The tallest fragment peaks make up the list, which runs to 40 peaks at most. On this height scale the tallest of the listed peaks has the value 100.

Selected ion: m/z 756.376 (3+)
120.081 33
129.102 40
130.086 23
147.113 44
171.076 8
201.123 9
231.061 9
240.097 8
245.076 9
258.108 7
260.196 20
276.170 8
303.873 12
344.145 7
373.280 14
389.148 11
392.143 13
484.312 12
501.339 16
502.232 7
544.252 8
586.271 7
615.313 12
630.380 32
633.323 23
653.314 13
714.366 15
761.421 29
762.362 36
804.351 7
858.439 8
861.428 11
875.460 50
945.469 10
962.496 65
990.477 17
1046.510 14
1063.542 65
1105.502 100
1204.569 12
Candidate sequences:
#1 (fo)-SEFKLELDDVTSNMEQIIK 0.75
#2 S(fo)EFKLELDDVTSNMEQIIK 0.10
Neutral mass: 2266.106 Da
Fragment assignments (top candidate):
120.081 33 imm. F
129.102 40 y1-H2O
130.086 23 y1-NH3
147.113 44 y1
171.076 8 unknown
201.123 9 internal VT
231.061 9 internal DD
240.097 8 internal EQ-H2O
245.076 9 b2
258.108 7 internal EQ
260.196 20 y2
276.170 8 internal FK
303.873 12 unknown
344.145 7 internal LDD
373.280 14 y3
389.148 11 internal MEQ
392.143 13 b3
484.312 12 y4-NH3
501.339 16 y4
502.232 7 b4-H2O
544.252 8 b9-H2O²⁺
586.271 7 unknown
615.313 12 b5-H2O
630.380 32 y5
633.323 23 b5
653.314 13 b11²⁺
714.366 15 unknown
761.421 29 y6
762.362 36 b6
804.351 7 unknown
858.439 8 unknown
861.428 11 unknown
875.460 50 unknown
945.469 10 y8-NH3
962.496 65 y8
990.477 17 b8
1046.510 14 y9-NH3
1063.542 65 y9
1105.502 100 b9
1204.569 12 b10

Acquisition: This sample is of Homo sapiens origin. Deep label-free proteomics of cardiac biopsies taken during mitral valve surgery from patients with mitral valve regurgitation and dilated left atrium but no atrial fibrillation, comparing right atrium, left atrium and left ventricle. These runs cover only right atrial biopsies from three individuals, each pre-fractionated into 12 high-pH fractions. The protease here was trypsin. Instrument and fragmentation method: Q Exactive, HCD.